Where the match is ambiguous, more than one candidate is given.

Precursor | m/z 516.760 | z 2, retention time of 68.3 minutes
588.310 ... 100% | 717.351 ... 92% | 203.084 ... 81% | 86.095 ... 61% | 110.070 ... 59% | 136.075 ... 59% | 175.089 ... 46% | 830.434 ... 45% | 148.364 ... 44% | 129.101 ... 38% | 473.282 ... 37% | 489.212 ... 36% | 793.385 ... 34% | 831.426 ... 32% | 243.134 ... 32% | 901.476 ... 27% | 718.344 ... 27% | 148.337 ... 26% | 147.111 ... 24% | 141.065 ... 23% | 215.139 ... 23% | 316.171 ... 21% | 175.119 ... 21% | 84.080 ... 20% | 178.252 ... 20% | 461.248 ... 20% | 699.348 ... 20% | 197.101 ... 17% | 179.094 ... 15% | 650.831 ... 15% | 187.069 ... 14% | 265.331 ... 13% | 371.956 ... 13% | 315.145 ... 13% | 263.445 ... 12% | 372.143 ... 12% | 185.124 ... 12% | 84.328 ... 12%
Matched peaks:
  588.310 y6
  717.351 y7
  203.084 b2
  86.095 Imm-L/I
  175.089 a2
  830.434 y8
  473.282 y5
  243.134 internal-LE
  901.476 y9
  215.139 internal-LE-CO
  316.171 b3
  175.119 y1
  699.348 y7-H2O
Leading candidate: MALEN[Deamidated]GGLAR
Confidence in the match: high
Observed mass: 1031.505 Da
Stretches of unproven order: G6-A9

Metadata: Sample conditions: organism: Saccharomyces cerevisiae. Cleaved with trypsin. The technique used to fragment the peptides was HCD.